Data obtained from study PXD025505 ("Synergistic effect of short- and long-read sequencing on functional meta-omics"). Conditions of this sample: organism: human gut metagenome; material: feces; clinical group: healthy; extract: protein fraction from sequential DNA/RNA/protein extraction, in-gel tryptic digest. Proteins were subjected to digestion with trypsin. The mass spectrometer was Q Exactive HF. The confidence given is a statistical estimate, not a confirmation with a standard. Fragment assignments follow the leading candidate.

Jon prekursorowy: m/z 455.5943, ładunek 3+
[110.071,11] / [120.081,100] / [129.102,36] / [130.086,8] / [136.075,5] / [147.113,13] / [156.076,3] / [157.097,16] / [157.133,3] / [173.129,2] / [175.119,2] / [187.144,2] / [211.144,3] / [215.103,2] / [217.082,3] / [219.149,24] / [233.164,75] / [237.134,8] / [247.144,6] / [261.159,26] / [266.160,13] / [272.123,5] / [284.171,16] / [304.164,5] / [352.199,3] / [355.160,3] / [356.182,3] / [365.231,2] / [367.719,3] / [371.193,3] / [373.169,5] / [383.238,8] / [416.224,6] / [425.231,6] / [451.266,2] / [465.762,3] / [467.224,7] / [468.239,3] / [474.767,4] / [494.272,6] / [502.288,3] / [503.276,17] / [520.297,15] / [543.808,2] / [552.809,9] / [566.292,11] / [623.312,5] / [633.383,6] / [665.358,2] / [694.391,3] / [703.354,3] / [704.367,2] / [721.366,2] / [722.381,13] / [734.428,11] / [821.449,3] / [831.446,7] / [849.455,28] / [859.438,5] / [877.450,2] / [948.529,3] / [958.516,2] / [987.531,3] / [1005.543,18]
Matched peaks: [(120.081, "imm(F)"), (233.164, "a2"), (129.102, "y1-18"), (849.455, "y7"), (261.159, "b2"), (219.149, "int(FV-28)"), (1005.543, "y9"), (503.276, "y9(2+)"), (284.171, "y2"), (157.097, "int(VG)"), (520.297, "y4"), (266.160, "y2-18"), (147.113, "y1"), (110.071, "imm(H)"), (734.428, "y6"), (552.809, "y10(2+)"), (130.086, "y1-17"), (383.238, "y3"), (237.134, "int(HV)"), (831.446, "y7-18"), (467.224, "int(DTIH)"), (247.144, "int(FV)"), (425.231, "y7(2+)"), (633.383, "y5"), (494.272, "y9-18(2+)"), (416.224, "y7-18(2+)"), (272.123, "int(GVD)"), (304.164, "int(FVG)"), (373.169, "int(GVDT)"), (474.767, "y8(2+)"), (948.529, "y8"), (367.719, "y6(2+)"), (502.288, "y4-18"), (371.193, "int(VGVD)"), (217.082, "int(DT)"), (465.762, "y8-18(2+)"), (987.531, "y9-18"), (352.199, "int(TIH)"), (215.103, "int(VD)"), (451.266, "int(TIHV)"), (365.231, "y3-18"), (543.808, "y10-18(2+)")]
Proposed sequence: LFVGVDTIHVHK, 0.99
Calculated mass: 1363.7612 Da
Share of listed intensity explained: 87%
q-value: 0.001
Peptide ends: one end was not made by the enzyme
Residues the ladder does not order: L1-F2